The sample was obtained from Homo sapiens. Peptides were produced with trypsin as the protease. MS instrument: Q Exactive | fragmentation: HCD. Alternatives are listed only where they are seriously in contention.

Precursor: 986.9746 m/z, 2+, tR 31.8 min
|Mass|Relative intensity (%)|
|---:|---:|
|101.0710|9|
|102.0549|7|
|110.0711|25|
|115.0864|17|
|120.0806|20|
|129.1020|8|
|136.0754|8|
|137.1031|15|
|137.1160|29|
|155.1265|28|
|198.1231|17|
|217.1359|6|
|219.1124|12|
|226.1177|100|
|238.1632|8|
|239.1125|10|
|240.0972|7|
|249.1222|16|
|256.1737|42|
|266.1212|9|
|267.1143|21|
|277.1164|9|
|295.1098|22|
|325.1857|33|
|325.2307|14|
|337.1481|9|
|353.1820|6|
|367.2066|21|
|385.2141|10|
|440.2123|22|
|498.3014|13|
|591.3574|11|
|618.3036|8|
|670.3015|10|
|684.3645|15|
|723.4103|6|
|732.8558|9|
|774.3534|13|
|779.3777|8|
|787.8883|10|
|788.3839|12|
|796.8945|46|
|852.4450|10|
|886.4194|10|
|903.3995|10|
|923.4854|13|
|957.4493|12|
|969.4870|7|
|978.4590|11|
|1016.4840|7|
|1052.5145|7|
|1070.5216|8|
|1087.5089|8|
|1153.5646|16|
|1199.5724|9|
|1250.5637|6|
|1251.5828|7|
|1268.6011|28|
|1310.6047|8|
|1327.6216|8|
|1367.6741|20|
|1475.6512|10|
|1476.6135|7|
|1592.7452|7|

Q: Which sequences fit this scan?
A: YMLTHQELASDGEIETK(+8.01)
Est. probability: 99%
Alternative assignments: none

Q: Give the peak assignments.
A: immonium Q = 101.0710, immonium E = 102.0549, immonium H = 110.0711, immonium Y = 136.0754, y1-18 = 137.1160, y1 = 155.1265, y2-18 = 238.1632, y2 = 256.1737, a2 = 267.1143, b2 = 295.1098, y3-18 = 367.2066, y3 = 385.2141, y4 = 498.3014, y6 = 684.3645, y13^2+ = 732.8558, b6 = 774.3534, y8 = 886.4194, b7 = 903.3995, y9 = 957.4493, precursor-17^2+ = 978.4590, b8 = 1016.4840, y10-18 = 1052.5145, b9 = 1087.5089, y11 = 1199.5724, y12-17 = 1310.6047, y12 = 1327.6216, b13 = 1475.6512

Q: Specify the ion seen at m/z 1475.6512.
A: The annotation at m/z 1475.6512 is b13, which stands for the first 13 residues (YMLTHQELASDGE), charge 1+.